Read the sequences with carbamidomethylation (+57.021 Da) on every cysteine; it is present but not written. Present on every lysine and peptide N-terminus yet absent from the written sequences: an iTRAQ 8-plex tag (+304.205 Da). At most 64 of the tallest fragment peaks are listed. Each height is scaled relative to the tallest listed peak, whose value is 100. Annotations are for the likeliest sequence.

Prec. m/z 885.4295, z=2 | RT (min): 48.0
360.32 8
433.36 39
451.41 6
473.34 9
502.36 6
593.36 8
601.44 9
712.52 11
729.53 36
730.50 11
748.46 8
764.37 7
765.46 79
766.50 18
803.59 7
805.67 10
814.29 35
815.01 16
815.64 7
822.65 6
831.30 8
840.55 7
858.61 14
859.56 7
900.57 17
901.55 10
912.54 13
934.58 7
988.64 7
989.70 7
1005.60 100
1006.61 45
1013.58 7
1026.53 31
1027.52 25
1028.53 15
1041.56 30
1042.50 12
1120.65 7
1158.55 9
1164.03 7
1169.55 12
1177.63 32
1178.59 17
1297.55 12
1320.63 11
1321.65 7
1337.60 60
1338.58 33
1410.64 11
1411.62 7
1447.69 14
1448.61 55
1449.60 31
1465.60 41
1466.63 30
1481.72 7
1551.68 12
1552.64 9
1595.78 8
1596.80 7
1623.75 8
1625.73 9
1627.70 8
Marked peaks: 1005.60 [y8]; 765.46 [b4]; 1337.60 [y11]; 1006.61 [y8 iso1]; 433.36 [b1]; 729.53 [y6]; 1338.58 [y11 iso1]; 1177.63 [y10]; 1041.56 [b6]; 766.50 [b4 iso1]; 1178.59 [y10 iso1]; 858.61 [y7]; 912.54 [b5]; 1042.50 [b6 iso1]; 1297.55 [b8]; 1169.55 [b7]; 712.52 [y6-NH3]; 730.50 [y6 iso1]; 1320.63 [y11-NH3]; 1410.64 [b9]; 473.34 [y4]; 601.44 [y5]; 748.46 [b4-NH3]; 1595.78 [b11]; 360.32 [y3]; 593.36 [b2]; 1120.65 [y9]; 840.55 [y7-H2O]; 859.56 [y7 iso1]; 1481.72 [b10]; 1596.80 [b11 iso1]; 1013.58 [a6]; 1321.65 [y11-NH3 iso1]; 988.64 [y8-NH3]; 1411.62 [b9 iso1]
Likeliest peptide: QCGDFEQQLANR
How sure: 99%
Modifications: only the fixed ones | Molecular formula: C66[13C]7H116N23[15N]O25S | Monoisotopic mass: 1768.8469 Da | Mass error: -1.4 ppm | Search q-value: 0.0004 | Observed mass: 1768.844 Da | Order not fixed by the main ion series: none

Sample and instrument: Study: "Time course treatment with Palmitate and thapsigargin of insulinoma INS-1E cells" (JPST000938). The specimen is from Rattus rattus. Sample details: material: INS-1E insulinoma cells; strain: INS-1E. Digestion protease: trypsin. These are CID spectra acquired on LTQ Orbitrap Velos. Fragment tolerance: 0.5 m/z.